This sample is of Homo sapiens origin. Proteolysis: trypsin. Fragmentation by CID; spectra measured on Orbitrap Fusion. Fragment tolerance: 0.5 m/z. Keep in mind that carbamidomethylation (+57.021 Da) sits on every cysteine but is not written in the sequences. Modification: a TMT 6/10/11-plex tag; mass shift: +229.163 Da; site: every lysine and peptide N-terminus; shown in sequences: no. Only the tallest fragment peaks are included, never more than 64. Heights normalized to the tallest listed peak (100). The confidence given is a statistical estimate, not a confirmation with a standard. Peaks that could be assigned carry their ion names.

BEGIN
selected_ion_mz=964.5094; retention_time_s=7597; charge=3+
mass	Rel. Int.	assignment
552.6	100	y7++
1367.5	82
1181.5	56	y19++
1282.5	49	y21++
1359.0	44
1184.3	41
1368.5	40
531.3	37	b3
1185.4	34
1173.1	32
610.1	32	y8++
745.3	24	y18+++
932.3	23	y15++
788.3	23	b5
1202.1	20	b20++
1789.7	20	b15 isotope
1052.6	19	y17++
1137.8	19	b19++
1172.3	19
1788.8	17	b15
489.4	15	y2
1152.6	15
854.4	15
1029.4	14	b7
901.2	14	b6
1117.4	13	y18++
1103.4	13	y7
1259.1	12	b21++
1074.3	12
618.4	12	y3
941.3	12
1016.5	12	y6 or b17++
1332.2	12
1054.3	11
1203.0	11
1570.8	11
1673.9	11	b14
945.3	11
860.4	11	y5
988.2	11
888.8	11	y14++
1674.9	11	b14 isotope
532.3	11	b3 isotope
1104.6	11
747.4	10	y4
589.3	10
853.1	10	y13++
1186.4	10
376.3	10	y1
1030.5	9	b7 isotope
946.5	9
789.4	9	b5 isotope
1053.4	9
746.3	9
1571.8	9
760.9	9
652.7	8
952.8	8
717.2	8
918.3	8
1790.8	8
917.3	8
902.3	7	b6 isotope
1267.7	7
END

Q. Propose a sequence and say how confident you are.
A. VSDQELQSANASVDDSRLEELK, 0.99

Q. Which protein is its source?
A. Ubiquitin-like modifier-activating enzyme 1 (UBA1, P22314), residues 809 to 830.

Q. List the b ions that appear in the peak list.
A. b3, b5, b6, b7, b14, b15, b19, b20 and b21.

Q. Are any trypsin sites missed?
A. Count: 1. Location: after R17.

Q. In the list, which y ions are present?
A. y1, y2, y3, y4, y5, y7, y8, y13, y14, y15, y17, y18, y19 and y21.